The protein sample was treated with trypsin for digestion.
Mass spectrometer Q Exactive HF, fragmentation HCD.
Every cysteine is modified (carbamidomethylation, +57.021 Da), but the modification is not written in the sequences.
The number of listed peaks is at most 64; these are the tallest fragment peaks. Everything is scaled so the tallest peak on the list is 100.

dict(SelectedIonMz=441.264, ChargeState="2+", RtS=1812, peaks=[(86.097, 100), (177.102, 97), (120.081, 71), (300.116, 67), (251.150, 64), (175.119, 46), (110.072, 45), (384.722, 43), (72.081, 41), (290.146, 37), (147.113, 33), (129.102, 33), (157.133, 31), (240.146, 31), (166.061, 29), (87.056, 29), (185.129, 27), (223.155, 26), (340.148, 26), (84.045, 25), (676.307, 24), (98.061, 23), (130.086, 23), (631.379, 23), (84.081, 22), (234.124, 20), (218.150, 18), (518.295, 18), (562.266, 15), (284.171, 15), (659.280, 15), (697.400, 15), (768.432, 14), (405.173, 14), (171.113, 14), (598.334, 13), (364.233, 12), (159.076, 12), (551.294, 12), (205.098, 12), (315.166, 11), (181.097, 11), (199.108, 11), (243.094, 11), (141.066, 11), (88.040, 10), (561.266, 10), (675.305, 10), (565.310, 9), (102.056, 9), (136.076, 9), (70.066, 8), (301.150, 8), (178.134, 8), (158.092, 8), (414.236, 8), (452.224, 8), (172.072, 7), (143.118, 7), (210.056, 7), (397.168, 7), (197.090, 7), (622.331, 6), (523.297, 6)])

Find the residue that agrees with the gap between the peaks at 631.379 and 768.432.
The peaks are 137.053 apart, matching histidine (H) with residue mass 137.059.

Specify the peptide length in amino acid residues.
8 amino acid residues.

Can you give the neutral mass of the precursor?
Taking the proton mass 1.00728 off the m/z and then multiplying by 2 gives 880.513 Da.

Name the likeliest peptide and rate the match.
LHISNVAK
Estimated confidence: very strong
Lower-ranked matches: none

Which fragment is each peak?
immonium V 72.081
immonium K-NH3 84.081
immonium L/I 86.097
immonium N 87.056
immonium H 110.072
y1-H2O+ 129.102
y1-NH3+ 130.086
y1+ 147.113
y2+ 218.150
a2+ 223.155
b2+ 251.150
int SNV 301.150
int ISN 315.166
b3+ 364.233
y7++ 384.722
y4-NH3+ 414.236
int HISN 452.224
y5+ 518.295
b5+ 565.310
y6+ 631.379
y7+ 768.432

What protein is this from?
Nose resistant to fluoxetine protein 5 (nrf-5, Q93796, Caenorhabditis elegans), residues 75 to 82.